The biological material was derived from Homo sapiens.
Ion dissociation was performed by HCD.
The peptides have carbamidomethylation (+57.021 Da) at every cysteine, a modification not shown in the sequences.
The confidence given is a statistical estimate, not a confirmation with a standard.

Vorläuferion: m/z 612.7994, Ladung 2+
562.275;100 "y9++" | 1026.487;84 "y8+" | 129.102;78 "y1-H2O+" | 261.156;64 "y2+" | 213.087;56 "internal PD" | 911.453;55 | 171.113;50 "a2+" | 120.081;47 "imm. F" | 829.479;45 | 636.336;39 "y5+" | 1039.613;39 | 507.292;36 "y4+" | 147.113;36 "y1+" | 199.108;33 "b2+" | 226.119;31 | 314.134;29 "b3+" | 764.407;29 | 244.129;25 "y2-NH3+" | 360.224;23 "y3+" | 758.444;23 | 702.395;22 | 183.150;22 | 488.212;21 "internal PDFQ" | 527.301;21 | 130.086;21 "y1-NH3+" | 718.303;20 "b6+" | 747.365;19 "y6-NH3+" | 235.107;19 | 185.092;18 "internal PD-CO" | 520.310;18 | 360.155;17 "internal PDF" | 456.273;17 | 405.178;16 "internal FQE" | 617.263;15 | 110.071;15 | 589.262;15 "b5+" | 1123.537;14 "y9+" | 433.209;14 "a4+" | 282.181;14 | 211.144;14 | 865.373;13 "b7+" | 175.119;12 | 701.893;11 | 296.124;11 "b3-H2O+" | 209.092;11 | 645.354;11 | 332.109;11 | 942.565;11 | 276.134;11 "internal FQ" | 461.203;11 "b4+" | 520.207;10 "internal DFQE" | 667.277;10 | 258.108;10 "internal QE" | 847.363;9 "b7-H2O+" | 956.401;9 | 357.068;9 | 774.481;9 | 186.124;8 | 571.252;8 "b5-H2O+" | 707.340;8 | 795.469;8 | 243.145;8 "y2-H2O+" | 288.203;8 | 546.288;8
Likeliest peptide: TPDFQEFVNK (firm)
Mods: none
Monoisotopic mass: 1223.5823 Da
Precursor error: +1.6 ppm
Explained intensity: 64%
Measured neutral mass: 1223.584 Da
Order not shown by the fragments: none